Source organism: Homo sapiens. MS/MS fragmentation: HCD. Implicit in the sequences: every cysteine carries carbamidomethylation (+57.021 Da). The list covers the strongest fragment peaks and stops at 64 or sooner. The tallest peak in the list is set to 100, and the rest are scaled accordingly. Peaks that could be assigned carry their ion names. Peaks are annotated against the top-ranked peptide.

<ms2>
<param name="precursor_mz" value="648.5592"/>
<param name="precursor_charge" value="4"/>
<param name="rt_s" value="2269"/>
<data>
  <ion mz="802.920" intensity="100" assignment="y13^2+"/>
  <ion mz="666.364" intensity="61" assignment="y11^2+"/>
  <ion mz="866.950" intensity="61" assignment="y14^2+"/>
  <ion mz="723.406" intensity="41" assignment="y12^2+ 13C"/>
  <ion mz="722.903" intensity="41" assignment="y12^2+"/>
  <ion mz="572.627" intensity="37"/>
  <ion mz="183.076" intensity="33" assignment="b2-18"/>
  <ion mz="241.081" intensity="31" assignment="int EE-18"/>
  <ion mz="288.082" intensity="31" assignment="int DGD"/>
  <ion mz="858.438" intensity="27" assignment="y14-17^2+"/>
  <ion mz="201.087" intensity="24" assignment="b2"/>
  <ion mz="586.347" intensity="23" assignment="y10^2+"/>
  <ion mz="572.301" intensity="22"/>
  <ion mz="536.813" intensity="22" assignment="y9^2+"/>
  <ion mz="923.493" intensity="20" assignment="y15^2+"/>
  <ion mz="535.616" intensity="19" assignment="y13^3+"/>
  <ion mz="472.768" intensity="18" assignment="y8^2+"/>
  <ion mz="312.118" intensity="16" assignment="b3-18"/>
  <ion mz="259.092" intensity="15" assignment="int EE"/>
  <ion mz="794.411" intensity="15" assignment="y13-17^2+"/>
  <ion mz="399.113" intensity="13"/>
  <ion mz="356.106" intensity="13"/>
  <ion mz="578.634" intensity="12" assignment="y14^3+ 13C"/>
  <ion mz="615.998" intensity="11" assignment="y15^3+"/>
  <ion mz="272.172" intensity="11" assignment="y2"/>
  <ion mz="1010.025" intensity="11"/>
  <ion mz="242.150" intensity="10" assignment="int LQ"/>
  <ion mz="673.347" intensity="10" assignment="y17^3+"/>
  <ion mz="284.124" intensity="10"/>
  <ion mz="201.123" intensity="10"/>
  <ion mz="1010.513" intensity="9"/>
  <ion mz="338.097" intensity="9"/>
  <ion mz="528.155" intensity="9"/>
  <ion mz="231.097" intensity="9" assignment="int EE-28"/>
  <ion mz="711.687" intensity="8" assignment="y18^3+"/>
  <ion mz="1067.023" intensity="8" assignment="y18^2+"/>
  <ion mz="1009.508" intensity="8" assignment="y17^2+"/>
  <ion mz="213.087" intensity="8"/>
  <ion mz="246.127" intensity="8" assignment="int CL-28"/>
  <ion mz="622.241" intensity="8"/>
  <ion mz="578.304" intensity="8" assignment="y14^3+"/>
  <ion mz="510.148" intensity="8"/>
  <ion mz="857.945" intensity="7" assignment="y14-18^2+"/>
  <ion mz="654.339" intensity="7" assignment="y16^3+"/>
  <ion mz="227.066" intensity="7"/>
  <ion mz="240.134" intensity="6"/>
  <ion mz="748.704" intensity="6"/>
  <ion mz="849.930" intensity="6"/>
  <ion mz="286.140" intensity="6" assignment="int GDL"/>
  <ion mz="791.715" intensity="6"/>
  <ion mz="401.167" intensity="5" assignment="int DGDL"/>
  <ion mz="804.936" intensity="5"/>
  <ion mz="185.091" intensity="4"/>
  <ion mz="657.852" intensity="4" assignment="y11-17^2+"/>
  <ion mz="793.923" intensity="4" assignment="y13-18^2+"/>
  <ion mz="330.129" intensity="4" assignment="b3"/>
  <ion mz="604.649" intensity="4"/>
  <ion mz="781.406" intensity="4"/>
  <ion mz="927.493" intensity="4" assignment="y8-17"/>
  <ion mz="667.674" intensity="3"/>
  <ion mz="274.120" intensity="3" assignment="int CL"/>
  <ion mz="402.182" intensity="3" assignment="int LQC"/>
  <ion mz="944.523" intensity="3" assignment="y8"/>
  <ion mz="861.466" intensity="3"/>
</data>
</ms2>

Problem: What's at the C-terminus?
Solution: Arginine, symbol R.

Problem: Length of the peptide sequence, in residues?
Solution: Residues: 22.

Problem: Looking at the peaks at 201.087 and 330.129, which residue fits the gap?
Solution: Subtraction gives 129.042, which matches the residue mass of glutamate (E) (129.043).

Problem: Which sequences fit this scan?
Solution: EAEEDGDLQCLCVKTTSQVRPR
Estimated probability: 0.99

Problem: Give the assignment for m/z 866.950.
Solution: Ion: y14^2+. m/z: 866.950. Corresponds to the last 14 residues (QCLCVKTTSQVRPR), charge 2+.